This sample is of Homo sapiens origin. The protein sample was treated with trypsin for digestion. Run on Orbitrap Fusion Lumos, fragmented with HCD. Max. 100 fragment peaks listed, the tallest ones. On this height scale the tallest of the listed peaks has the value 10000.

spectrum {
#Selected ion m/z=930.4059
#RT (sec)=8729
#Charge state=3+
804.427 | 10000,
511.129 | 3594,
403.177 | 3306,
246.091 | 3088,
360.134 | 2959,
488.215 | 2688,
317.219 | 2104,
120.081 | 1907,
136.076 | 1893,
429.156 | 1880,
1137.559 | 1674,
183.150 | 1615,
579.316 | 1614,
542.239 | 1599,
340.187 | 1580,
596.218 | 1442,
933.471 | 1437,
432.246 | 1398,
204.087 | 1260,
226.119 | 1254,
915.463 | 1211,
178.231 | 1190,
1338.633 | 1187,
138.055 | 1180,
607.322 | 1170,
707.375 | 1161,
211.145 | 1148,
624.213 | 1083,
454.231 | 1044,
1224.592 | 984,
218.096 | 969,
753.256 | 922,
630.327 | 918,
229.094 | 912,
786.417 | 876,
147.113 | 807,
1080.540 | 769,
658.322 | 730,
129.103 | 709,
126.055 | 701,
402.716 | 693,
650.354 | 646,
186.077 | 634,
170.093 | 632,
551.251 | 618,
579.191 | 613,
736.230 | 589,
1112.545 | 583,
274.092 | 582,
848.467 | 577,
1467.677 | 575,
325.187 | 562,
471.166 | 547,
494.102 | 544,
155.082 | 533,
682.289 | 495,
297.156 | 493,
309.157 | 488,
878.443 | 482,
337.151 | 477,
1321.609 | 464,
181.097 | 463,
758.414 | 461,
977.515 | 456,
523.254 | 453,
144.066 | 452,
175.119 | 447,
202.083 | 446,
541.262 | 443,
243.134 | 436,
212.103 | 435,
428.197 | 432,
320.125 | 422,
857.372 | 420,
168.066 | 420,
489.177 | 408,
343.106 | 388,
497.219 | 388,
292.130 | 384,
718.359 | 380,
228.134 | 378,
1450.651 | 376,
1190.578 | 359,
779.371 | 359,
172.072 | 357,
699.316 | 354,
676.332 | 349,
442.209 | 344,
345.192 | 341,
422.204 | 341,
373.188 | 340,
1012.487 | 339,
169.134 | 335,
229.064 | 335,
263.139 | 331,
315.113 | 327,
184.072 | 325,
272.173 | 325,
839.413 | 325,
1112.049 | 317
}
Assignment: NMNC(+47.98)IEMGGNPLENSGFEPGAFDGLK
P(correct): 90%
Modifications: trioxidation on C4; Formula: C116H177N31O43S3; Mass error: +6.5 ppm; Cleavages seen: 19 of 25; Protein: Biglycan (BGN, P21810); Location: 184-209; Taxon: Homo sapiens
Peaks accounted for:
y8 804.427
b4 511.129
b2 246.091
b3 360.134
internal PGAFD 488.215
y3 317.219
imm F 120.081
y11 1137.559
internal PL-CO 183.150
y5 579.316
internal PLE 340.187
a5 596.218
y9 933.471
y4 432.246
internal PGA 226.119
y9-H2O 915.463
y13 1338.633
y7 707.375
internal PL 211.145
b5 624.213
internal NPLE 454.231
y12 1224.592
a2 218.096
b6 753.256
internal GGN 229.094
y8-H2O 786.417
y1 147.113
y10 1080.540
y1-H2O 129.103
y8^2+ 402.716
y6 650.354
b6-NH3 736.230
y14 1467.677
internal NPL 325.187
b4-NH3 494.102
internal PG 155.082
y13-NH3 1321.609
internal NS 202.083
internal PLENS 541.262
internal IE 243.134
internal NP 212.103
internal FDG 320.125
b3-NH3 343.106
internal SGF 292.130
y14-NH3 1450.651
internal GN 172.072
internal PGAF 373.188
b2-NH3 229.064
internal NS-H2O 184.072
y16^2+ 839.413